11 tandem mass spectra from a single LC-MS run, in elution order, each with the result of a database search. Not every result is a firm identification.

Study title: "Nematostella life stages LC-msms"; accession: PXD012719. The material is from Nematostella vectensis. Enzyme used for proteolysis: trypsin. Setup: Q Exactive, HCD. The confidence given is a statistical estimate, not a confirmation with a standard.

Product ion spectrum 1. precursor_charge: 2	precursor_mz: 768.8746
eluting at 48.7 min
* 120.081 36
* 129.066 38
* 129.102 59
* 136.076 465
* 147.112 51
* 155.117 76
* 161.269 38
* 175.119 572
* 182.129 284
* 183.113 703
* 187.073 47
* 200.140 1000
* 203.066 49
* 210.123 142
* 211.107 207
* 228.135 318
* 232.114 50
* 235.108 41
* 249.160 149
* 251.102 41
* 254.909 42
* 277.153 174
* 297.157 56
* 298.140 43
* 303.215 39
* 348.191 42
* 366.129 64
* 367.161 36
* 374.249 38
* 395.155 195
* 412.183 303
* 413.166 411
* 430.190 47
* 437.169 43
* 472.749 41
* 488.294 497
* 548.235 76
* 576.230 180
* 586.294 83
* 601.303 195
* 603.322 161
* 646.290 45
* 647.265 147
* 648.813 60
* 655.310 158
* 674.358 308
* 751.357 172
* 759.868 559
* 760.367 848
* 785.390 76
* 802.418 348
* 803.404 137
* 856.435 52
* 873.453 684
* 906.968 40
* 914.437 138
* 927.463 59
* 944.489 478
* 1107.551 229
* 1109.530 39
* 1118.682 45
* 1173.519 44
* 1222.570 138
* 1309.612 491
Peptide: no peptide assigned
Precursor neutral mass: 1535.735 Da

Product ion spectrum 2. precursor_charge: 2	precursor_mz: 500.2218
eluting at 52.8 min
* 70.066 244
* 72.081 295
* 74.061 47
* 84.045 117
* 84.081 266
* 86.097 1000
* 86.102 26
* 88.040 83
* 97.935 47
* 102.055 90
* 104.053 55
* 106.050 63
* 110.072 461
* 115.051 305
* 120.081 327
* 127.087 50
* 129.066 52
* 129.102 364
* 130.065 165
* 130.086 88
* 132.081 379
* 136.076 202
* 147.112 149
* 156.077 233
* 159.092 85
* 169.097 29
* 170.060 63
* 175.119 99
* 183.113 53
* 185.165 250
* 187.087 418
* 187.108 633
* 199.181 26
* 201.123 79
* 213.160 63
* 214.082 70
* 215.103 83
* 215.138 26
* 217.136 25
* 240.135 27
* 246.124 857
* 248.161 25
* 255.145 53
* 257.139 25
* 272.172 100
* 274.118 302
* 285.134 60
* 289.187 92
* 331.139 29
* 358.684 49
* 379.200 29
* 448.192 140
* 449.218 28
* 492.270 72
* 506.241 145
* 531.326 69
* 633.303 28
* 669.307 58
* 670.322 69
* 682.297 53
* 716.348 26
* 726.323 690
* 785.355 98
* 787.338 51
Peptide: not identified
Precursor neutral mass: 998.429 Da

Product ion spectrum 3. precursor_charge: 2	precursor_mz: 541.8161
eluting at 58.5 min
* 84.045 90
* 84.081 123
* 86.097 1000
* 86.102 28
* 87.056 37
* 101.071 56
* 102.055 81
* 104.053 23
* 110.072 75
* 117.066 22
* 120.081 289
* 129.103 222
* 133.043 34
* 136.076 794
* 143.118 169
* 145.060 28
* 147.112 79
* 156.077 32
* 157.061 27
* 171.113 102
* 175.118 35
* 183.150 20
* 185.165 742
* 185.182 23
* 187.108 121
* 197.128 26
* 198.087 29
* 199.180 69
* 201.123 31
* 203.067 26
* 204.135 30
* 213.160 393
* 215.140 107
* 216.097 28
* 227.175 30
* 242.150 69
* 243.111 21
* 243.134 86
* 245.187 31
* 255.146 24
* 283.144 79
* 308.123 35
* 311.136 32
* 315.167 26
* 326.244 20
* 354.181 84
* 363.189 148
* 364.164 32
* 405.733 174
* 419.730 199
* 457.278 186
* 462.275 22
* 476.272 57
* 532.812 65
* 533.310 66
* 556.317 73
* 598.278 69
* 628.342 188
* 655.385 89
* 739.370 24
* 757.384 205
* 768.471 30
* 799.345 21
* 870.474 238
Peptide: VLLEGNPGVGK
Conf.: 0.80
Precursor neutral mass: 1081.618 Da
Peak assignments:
86.097	imm. L/I
185.165	a2
213.160	b2
870.474	y9
129.103	y1-H2O
757.384	y8
628.342	y7
457.278	y5
84.081	imm. K-NH3
187.108	y2-NH3
215.140	int LE-CO
84.045	imm. E-H2O
243.134	int LE
102.055	imm. E
147.112	y1
199.180	int LL-CO
533.310	p-H2O²⁺+i
532.812	p-H2O²⁺
87.056	imm. N
204.135	y2
227.175	int LL
739.370	y8-H2O
326.244	b3

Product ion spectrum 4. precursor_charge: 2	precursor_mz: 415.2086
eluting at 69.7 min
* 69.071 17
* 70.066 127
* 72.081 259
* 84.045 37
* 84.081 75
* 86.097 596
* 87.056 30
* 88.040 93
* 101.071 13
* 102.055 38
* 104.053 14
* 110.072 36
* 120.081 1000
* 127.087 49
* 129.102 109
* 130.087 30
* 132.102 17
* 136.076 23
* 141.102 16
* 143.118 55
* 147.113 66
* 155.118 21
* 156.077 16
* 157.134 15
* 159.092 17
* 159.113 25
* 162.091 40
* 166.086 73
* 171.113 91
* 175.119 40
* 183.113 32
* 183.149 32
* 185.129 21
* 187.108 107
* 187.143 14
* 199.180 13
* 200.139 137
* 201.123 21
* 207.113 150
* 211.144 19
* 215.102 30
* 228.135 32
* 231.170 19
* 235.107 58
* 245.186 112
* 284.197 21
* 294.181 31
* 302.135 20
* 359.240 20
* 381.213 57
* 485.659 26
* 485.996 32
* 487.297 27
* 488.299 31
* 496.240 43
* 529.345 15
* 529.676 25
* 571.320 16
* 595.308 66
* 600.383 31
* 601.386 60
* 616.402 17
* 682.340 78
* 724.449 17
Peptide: FSVDSFK
Conf.: 0.95
Modified residues: none; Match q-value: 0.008; Source protein: Protein disulfide-isomerase (NEMVEDRAFT_v1g218982, A7SXD7); Location: 329-335; Protein's organism: Nematostella vectensis; Precursor neutral mass: 828.403 Da
Peak assignments:
120.081	imm. F
72.081	imm. V
207.113	a2
129.102	y1-H2O
187.108	int SV
88.040	imm. D
682.340	y6
84.081	imm. K-NH3
595.308	y5
147.113	y1
235.107	b2
381.213	y3
496.240	y4
294.181	y2
215.102	int VD
130.087	y1-NH3
159.113	int SV-CO
302.135	int SVD

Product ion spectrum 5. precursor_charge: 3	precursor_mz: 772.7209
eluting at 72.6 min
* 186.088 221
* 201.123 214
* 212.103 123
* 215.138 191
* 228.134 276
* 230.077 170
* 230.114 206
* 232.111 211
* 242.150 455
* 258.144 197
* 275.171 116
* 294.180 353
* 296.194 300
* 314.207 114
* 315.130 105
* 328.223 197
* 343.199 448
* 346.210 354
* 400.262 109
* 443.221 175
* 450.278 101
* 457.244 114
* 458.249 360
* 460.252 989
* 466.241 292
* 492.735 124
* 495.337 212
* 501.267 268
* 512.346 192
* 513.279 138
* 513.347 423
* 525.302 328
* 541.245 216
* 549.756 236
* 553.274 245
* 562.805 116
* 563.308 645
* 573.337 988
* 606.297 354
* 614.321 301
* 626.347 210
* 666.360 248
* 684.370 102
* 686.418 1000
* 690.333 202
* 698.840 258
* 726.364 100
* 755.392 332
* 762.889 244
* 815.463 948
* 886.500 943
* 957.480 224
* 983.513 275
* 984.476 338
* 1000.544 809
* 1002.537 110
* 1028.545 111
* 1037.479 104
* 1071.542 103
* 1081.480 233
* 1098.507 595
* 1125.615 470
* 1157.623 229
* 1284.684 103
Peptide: not identified
Precursor neutral mass: 2315.141 Da

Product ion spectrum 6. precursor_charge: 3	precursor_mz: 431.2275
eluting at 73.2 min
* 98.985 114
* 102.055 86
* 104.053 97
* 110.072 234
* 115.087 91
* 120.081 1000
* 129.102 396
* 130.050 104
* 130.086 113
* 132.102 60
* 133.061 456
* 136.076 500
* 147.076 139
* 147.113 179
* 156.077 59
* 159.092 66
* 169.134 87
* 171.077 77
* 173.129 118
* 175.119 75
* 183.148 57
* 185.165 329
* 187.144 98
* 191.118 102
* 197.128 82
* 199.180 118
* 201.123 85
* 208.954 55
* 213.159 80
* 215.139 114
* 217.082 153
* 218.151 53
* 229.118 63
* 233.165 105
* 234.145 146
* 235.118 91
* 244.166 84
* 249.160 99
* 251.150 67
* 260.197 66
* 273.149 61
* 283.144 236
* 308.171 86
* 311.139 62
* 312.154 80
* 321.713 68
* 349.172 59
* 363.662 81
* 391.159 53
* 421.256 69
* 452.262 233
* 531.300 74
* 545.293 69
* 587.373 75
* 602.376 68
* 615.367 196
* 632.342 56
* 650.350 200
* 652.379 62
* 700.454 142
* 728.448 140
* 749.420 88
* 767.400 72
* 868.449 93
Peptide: FYITDSLPHAK
Conf.: 0.98
Modified residues: none; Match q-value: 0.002; Source protein: Phosphoribosyltransferase domain-containing protein (NEMVEDRAFT_v1g119080, A7SHY8); Location: 188-198; Protein's organism: Nematostella vectensis; Precursor neutral mass: 1290.661 Da
Peak assignments:
120.081	imm. F
136.076	imm. Y
129.102	y1-H2O
283.144	a2
110.072	imm. H
452.262	y4
147.113	y1
130.086	y1-NH3
868.449	y8
201.123	y2-NH3
767.400	y7
652.379	y6
311.139	b2
218.151	y2

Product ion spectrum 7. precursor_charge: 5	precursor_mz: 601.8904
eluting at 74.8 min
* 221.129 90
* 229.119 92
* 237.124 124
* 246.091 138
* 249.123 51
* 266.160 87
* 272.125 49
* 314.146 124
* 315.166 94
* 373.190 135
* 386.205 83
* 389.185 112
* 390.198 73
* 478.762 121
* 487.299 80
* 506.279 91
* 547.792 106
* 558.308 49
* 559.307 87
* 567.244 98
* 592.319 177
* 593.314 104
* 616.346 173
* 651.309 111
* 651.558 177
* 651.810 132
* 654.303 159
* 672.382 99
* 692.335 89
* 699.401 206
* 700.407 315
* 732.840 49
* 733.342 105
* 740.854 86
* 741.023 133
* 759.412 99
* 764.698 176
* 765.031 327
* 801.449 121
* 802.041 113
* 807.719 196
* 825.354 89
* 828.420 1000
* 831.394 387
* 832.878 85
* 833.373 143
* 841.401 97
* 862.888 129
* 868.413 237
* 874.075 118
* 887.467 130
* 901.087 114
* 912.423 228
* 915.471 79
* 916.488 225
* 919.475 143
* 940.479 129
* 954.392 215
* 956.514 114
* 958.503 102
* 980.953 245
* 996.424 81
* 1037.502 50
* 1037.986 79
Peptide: not identified
Precursor neutral mass: 3004.416 Da

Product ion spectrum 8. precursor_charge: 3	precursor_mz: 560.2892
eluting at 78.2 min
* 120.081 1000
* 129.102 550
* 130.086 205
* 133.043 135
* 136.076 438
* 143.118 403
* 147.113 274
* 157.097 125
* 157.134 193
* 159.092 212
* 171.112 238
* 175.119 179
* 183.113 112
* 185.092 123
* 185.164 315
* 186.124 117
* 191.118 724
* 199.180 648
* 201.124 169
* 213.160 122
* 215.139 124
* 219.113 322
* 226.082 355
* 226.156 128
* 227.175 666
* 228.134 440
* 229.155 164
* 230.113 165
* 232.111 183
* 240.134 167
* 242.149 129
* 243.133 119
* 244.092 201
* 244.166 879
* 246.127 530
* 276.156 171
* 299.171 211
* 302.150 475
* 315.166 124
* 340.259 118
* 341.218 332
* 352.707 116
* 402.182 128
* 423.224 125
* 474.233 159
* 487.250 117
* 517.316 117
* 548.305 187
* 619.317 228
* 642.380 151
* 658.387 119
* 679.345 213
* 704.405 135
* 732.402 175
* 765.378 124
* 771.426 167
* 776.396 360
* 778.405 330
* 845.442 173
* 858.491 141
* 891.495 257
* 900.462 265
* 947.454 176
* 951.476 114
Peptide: IREGYLPSLENMEK
Conf.: 0.45
Precursor neutral mass: 1677.846 Da
Peak assignments:
191.118	b3-H2O²⁺
129.102	y1-H2O
136.076	imm. Y
147.113	y1
619.317	b5
130.086	y1-NH3
947.454	y8
732.402	b6
276.156	y2
474.233	y8²⁺
704.405	a6

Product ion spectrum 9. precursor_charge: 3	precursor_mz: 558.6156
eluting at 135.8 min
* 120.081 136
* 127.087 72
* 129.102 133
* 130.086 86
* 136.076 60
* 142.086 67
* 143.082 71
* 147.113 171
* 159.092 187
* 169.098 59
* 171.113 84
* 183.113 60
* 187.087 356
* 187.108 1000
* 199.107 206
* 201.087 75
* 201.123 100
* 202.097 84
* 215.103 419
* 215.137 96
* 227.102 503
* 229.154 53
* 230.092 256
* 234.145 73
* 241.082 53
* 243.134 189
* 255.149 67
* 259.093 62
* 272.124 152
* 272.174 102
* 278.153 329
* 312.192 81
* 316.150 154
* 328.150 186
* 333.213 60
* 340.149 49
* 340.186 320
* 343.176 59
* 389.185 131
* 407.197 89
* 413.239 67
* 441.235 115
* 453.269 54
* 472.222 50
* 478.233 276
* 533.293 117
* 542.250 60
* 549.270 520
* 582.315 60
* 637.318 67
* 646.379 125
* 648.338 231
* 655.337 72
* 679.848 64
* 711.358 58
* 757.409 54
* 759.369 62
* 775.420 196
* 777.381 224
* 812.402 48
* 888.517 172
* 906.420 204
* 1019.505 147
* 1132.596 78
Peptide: DVTPEILEEVAAEMK
Conf.: 0.99
Modified residues: none; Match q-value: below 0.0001; Source protein: Tropomodulin (NEMVEDRAFT_v1g102755, A7S397); Location: 203-217; Protein's organism: Nematostella vectensis; Precursor neutral mass: 1672.825 Da
Peak assignments:
187.108	a2
549.270	y5
227.102	int PE
215.103	b2
278.153	y2
340.186	int PEI
478.233	y4
648.338	y6
777.381	y7
199.107	int TP
906.420	y8
243.134	int EI
328.150	int TPE
147.113	y1
316.150	b3
272.124	int AAE
1019.505	y9
129.102	y1-H2O
389.185	y3-H2O
441.235	int TPEI
201.123	int VT
215.137	int EI-CO
407.197	y3
130.086	y1-NH3
171.113	int VA
1132.596	y10
201.087	int AE
143.082	int AA
637.318	b6-H2O
679.848	y12²⁺
259.093	int EE
759.369	y7-H2O
542.250	b5
582.315	int PEILE
183.113	int VT-H2O
711.358	int PEILEE
453.269	int PEIL
241.082	int EE-H2O

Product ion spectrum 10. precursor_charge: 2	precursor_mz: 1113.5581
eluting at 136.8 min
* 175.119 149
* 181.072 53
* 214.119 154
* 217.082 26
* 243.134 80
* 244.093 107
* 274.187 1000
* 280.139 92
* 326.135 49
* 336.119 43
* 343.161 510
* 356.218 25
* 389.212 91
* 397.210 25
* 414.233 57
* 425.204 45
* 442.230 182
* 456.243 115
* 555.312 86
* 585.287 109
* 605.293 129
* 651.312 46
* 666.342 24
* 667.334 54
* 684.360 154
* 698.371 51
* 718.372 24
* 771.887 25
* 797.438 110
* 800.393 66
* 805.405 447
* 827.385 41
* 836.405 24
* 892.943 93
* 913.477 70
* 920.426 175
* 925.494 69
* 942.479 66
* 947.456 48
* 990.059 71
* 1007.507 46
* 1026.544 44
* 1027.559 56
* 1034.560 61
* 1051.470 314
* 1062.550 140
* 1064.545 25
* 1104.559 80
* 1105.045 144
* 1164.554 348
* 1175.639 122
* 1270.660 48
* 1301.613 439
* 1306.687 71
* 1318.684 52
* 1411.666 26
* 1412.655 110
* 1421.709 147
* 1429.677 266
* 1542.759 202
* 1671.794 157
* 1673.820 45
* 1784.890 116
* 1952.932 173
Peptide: QLQSNILQGSQHSADKGTWK
Conf.: 0.35
Precursor neutral mass: 2225.102 Da
Peak assignments:
805.405	y7
1301.613	y12
1429.677	y13
1542.759	y14
684.360	b6
1421.709	b13
1105.045	p-NH3²⁺
1412.655	y13-NH3
797.438	b7
1104.559	p-H2O²⁺
925.494	b8
667.334	b6-NH3
947.456	b18²⁺
651.312	y12²⁺
1411.666	y13-H2O
771.887	y14²⁺
666.342	b6-H2O

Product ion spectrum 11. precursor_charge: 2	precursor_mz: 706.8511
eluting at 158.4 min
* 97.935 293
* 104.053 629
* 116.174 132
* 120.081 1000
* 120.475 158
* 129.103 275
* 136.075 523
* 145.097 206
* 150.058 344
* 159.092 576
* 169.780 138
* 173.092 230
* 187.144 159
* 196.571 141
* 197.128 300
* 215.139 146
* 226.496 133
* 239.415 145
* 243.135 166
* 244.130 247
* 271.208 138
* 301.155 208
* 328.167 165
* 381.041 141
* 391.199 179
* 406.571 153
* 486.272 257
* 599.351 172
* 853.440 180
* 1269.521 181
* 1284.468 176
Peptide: no confident match
Precursor neutral mass: 1411.688 Da